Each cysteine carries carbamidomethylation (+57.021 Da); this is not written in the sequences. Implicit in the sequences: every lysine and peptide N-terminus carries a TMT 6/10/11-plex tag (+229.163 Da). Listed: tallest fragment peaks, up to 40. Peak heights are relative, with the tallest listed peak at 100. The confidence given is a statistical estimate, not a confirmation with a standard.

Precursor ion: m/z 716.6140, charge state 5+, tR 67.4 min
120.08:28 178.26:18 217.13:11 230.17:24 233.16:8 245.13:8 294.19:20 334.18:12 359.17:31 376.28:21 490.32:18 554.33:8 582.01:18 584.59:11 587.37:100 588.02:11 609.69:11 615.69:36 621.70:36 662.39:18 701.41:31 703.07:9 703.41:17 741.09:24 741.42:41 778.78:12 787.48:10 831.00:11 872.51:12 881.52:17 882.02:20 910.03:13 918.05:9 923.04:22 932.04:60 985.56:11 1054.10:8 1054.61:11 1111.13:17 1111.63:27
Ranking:
1. KQKVEGSESTTPFNLFIGNLNPNK 99%
PTMs: only the fixed ones; Elemental formula: C150[13C]16H268N36[15N]4O46; Mass error: +1.6 ppm; Share of listed intensity explained: 81%; Bonds covered: 12 of 23; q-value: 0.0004; Precursor neutral mass: 3578.034 Da
Marked peaks: 376.28 -> y1; 490.32 -> y2; 587.37 -> y3; 294.19 -> y3^2+; 701.41 -> y4; 985.56 -> y7; 787.48 -> b8^2+; 831.00 -> b9^2+; 554.33 -> b9^3+; 881.52 -> b10^2+; 588.02 -> b10^3+; 932.04 -> b11^2+; 621.70 -> b11^3+; 1054.10 -> b13^2+; 703.07 -> b13^3+; 1111.13 -> b14^2+; 741.09 -> b14^3+; 778.78 -> b15^3+; 872.51 -> b10-H2O^2+; 923.04 -> b11-H2O^2+; 217.13 -> internal PF-CO; 245.13 -> internal PF; 359.17 -> internal PFN; 120.08 -> imm F; 230.17 -> tag ion; 703.41 -> b13^3+ 13C; 741.42 -> b14^3+ 13C; 882.02 -> b10^2+ 13C; 1054.61 -> b13^2+ 13C; 1111.63 -> b14^2+ 13C

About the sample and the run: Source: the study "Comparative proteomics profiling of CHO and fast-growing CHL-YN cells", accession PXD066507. The sample is from Cricetulus griseus. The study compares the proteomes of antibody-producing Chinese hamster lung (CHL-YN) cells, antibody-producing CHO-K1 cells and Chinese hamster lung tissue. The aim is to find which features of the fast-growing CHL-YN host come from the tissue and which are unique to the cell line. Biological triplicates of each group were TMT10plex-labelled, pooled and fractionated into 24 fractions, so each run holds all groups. Experimental condition: tmt channels: CHO-K1-IgG cells, CHL-YN-IgG cells, lung tissue (triplicates); fraction: 23. The digest was prepared with trypsin. Fragmentation by HCD; spectra measured on Orbitrap Fusion Lumos.